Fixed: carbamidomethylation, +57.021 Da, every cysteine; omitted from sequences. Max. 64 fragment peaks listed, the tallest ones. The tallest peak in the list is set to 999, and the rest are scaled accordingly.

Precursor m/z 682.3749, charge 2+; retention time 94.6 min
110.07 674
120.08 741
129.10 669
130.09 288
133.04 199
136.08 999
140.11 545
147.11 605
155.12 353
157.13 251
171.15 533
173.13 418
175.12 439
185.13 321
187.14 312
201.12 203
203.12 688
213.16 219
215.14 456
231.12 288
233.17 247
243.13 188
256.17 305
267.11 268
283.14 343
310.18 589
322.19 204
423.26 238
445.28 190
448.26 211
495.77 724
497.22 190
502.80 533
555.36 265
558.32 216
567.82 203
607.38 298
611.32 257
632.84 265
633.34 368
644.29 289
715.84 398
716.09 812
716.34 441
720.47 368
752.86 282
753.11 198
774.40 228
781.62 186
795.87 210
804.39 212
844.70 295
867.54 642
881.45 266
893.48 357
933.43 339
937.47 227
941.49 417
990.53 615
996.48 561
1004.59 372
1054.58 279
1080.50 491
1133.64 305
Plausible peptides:
* VMEHFIK(prop)LYK, 90%
Mods: propionylation on K7 | Elemental formula: C66H102N14O15S | Monoisotopic mass: 1362.7370 Da | Precursor error: -1.3 ppm | Share of listed intensity explained: 44% | Backbone bonds with an ion: 9 of 9 | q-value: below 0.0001 | Protein: Endoplasmic reticulum chaperone BiP (HSPA5, P11021) | Location: 262-271 | Protein's organism: Homo sapiens | Observed mass: 1362.735 Da
Ion assignments:
147.11  y1
310.18  y2
423.26  y3
607.38  y4
720.47  y5
867.54  y6
1004.59  y7
502.80  y7^2
1133.64  y8
632.84  y9^2
231.12  b2
497.22  b4
644.29  b5
941.49  b7
1054.58  b8
129.10  y1-18
130.09  y1-17
558.32  y8-18^2
203.12  a2
445.28  FIK(prop) internal
110.07  imm. H
120.08  imm. F
136.08  imm. Y
633.34  y9^2 M+1

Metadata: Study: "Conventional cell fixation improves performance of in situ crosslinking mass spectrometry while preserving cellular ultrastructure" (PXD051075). Organisms in this study: Escherichia coli and Homo sapiens. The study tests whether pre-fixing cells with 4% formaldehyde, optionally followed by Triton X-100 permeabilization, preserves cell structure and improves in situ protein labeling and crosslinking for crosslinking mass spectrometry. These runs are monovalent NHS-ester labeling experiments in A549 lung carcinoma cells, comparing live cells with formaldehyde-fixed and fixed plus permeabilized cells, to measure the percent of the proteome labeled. Conditions of this sample: strain: A549; material: cells; treatment: no fixation; dose: 1 mM labeling reagent; time: 30 min labeling; medium: Ham's F-12K with 10% FBS. The proteins had been digested by trypsin. Which instrument and fragmentation? Orbitrap Eclipse and HCD.